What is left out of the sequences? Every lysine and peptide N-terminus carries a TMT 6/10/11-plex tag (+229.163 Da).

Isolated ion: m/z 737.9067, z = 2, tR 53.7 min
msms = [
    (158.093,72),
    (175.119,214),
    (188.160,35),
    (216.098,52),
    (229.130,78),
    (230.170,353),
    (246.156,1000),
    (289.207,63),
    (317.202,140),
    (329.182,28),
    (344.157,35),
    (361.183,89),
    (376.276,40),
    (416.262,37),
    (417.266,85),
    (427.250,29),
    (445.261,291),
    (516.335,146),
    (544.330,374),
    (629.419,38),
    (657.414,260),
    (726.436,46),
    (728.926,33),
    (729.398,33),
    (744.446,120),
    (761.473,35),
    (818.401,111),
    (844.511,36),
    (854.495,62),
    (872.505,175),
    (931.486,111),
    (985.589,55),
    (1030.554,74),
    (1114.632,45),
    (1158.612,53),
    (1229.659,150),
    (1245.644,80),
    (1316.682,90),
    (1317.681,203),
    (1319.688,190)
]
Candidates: {"SQVISQLEDAR": "secure, 99%"}
Mods: only the fixed ones; Calculated mass: 1473.7990 Da; From protein: Paramyosin, long form (Prm, P35415); Protein positions: 235-245; Organism: Drosophila melanogaster; Order taken from the database: none
Ions assigned:
246.156  y2+
544.330  b3+
230.170  whole tag
445.261  b2+
657.414  b4+
175.119  y1+
872.505  b6+
1229.659  b9+
516.335  a3+
317.202  b1+
744.446  b5+
931.486  y8+
818.401  y7+
361.183  y3+
417.266  a2+
229.130  y2-NH3+
1030.554  y9+
158.093  y1-NH3+
289.207  a1+
854.495  b6-H2O+
985.589  b7+
1158.612  y10+
216.098  SQ internal
726.436  b5-H2O+
1114.632  b8+
629.419  a4+
844.511  a6+
344.157  y3-NH3+
729.398  precursor-NH3++
427.250  b2-H2O+
329.182  ISQ internal

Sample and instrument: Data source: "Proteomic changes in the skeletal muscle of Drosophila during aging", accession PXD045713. The sample was sourced from Drosophila melanogaster. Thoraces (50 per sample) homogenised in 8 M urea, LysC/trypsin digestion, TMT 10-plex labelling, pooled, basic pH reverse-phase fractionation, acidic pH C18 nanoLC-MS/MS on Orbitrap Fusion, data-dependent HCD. The proteins had been digested by trypsin. Note that the data were acquired on Orbitrap Fusion with HCD fragmentation.